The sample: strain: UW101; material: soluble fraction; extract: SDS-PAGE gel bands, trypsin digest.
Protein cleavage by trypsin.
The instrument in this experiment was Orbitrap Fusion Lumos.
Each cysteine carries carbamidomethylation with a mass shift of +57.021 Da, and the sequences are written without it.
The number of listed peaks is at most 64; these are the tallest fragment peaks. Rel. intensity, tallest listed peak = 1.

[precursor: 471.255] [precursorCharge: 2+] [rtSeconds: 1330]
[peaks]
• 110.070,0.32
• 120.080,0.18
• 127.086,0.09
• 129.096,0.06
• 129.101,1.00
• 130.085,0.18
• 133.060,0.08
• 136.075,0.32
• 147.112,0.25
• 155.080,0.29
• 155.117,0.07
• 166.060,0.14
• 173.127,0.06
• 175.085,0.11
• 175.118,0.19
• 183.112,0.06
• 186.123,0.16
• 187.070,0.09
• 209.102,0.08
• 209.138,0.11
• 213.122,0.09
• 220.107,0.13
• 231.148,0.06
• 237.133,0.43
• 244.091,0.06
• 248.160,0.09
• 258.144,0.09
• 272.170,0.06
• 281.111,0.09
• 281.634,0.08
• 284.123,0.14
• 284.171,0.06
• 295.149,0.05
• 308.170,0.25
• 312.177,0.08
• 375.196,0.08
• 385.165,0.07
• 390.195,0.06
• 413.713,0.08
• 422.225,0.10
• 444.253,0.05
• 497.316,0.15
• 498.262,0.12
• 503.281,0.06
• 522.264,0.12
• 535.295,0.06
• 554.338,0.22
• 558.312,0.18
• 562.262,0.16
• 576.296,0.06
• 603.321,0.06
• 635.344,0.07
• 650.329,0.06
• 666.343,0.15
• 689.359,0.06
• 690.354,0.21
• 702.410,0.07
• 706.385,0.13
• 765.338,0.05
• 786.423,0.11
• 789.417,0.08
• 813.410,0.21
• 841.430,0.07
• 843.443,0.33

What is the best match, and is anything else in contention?
KFYINEK (0.98)

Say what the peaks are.
mz,ion
120.080,immonium F
129.101,y1-H2O
130.085,y1-NH3
136.075,immonium Y
147.112,y1
258.144,y2-H2O
390.195,y3
503.281,y4
535.295,b4-NH3
666.343,y5
813.410,y6

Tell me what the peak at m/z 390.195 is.
The ion y3 gives the peak at m/z 390.195; it corresponds to the last 3 residues (NEK), charge 1+.

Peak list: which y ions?
y1, y3, y4, y5 and y6.